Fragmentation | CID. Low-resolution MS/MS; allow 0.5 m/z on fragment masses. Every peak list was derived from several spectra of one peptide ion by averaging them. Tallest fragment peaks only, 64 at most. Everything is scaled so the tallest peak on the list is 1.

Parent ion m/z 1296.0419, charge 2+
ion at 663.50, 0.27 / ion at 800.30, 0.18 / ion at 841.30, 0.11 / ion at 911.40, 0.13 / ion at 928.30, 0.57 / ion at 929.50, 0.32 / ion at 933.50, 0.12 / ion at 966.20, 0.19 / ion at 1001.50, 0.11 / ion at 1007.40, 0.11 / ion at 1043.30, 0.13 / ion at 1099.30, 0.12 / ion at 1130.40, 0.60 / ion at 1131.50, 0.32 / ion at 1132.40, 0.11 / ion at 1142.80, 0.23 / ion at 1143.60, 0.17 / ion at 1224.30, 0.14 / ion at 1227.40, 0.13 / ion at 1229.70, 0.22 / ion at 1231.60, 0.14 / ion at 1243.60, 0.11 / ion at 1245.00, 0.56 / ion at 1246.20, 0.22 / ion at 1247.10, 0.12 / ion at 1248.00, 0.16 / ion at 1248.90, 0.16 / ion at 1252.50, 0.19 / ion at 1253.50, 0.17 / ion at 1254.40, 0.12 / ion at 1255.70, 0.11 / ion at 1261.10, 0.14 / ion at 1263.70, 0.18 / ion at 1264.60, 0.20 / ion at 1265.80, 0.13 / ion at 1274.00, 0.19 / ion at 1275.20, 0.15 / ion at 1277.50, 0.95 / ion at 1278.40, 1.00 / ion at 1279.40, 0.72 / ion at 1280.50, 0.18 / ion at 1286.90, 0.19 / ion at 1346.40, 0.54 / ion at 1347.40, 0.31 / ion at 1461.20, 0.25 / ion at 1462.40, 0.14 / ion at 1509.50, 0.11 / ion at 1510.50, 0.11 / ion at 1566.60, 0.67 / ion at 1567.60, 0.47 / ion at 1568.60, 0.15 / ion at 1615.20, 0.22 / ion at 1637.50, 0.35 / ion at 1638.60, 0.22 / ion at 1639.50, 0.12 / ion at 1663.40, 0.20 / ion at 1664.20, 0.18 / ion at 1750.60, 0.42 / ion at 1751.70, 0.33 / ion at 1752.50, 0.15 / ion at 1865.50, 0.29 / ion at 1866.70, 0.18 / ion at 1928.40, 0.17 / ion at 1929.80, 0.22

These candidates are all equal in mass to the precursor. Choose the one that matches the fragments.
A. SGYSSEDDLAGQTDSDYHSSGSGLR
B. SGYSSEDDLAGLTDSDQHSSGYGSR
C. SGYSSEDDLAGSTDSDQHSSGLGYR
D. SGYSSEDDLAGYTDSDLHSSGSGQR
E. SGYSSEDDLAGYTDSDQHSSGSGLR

E: SGYSSEDDLAGYTDSDQHSSGSGLR. Matched fragment ions of the b and y series: 15 for A, 11 for B, 11 for C, 18 for D and 21 for E.

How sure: very high, 99%
Peaks accounted for: 800.30 [y8]; 841.30 [b8]; 928.30 [y9]; 933.50 [y18 2+]; 1007.40 [b10-H2O]; 1043.30 [y10]; 1130.40 [y11]; 1131.50 [y11 iso1]; 1227.40 [b12-H2O or y12-H2O]; 1252.50 [y24 2+]; 1286.90 [prec-H2O 2+]; 1346.40 [y13]; 1347.40 [y13 iso1]; 1461.20 [b14]; 1509.50 [y14]; 1510.50 [y14 iso1]; 1566.60 [y15]; 1567.60 [y15 iso1]; 1637.50 [y16]; 1638.60 [y16 iso1]; 1663.40 [b16]; 1750.60 [y17]; 1751.70 [y17 iso1]; 1865.50 [y18]; 1866.70 [y18 iso1]; 1928.40 [b18]